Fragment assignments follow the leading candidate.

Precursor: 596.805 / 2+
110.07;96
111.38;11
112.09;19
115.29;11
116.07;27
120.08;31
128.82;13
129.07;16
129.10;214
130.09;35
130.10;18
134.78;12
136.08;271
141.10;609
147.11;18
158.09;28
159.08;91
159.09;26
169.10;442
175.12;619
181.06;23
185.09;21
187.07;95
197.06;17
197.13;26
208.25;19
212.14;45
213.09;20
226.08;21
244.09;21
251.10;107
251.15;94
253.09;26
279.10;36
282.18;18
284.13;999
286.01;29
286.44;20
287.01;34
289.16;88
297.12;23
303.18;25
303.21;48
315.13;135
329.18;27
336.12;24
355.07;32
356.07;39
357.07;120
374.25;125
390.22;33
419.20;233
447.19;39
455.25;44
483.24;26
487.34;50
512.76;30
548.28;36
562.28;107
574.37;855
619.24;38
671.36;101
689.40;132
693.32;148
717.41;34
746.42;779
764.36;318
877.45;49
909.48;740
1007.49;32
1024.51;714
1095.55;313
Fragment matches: 284.13: b3, 574.37: y5, 746.42: y7, 909.48: y8, 1024.51: y9, 175.12: y1, 141.10: a2, 169.10: b2, 1095.55: y10, 136.08: immonium Y, 419.20: a4, 689.40: y6, 374.25: y3, 251.10: int. DY-28, 187.07: int. AD, 159.08: int. AD-28, 487.34: y4, 303.21: y2, 455.25: y8^2+, 447.19: b4, 619.24: b6, 279.10: int. DY, 548.28: y10^2+, 512.76: y9^2+, 158.09: y1-17, 336.12: int. DYG, 112.09: immonium R-17
Best candidate: PADYGDSLAKR, almost certain, 99%
Modifications: none
Chemical formula: C51H81N15O18
Backbone bonds with an ion: 10 of 10
Neutral mass: 1191.595 Da
Residues the ladder does not order: none

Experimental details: Sample organism: Homo sapiens. Fragmentation was carried out by HCD.